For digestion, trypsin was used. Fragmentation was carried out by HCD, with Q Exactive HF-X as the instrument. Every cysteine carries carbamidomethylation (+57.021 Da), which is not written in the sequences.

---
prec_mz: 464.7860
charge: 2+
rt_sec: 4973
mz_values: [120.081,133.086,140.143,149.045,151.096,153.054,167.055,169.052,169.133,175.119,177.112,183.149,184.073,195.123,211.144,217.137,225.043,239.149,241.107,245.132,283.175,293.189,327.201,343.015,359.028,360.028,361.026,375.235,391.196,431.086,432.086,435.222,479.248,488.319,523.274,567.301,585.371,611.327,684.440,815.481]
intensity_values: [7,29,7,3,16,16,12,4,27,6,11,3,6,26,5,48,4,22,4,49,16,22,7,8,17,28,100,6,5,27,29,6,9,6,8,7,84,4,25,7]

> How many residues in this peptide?
Number of residues: 8.

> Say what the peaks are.
175.119	y1
217.137	a2
245.132	b2
293.189	y5++
375.235	y3
488.319	y4
585.371	y5
684.440	y6
815.481	y7

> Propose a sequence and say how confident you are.
* LMVPLLSR | very strong